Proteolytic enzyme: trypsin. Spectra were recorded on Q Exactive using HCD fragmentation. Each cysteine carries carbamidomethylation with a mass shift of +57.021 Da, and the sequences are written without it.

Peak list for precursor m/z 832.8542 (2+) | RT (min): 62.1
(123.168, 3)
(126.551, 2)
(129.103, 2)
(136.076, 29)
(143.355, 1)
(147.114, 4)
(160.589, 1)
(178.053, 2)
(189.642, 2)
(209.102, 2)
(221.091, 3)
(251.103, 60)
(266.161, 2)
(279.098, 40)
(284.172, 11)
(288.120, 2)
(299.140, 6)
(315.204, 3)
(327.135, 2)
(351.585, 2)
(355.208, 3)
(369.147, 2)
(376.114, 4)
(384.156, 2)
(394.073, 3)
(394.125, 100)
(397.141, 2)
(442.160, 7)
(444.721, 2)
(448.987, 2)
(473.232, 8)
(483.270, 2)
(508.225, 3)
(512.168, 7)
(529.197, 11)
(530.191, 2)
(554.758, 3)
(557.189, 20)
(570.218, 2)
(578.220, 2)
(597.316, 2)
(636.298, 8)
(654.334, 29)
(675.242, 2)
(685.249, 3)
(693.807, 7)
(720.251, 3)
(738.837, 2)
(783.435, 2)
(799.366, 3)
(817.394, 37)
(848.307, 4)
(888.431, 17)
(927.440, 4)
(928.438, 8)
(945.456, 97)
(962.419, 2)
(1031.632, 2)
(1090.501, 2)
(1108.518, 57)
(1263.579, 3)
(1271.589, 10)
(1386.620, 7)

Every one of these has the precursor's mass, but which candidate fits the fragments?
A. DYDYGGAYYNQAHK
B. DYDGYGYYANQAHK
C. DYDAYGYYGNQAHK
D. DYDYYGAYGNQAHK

Candidate D: DYDYYGAYGNQAHK. The number of matched b and y ions is 14 for A, 11 for B, 15 for C and 22 for D.

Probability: 99%
Ions assigned:
129.103: y1-H2O
136.076: imm Y
147.114: y1
209.102: internal AH
221.091: internal YG
251.103: a2
266.161: y2-H2O
279.098: b2
284.172: y2
299.140: internal YY-CO
327.135: internal YY
355.208: y3
376.114: b3-H2O
384.156: internal YYG
394.125: b3
442.160: internal YDY
444.721: y8++
473.232: y9++
483.270: y4
529.197: a4
554.758: y10++
557.189: b4
597.316: y5
636.298: y11++
654.334: y6
693.807: y12++
720.251: b5
817.394: y7
848.307: b7
888.431: y8
928.438: y9-NH3
945.456: y9
1108.518: y10
1271.589: y11
1386.620: y12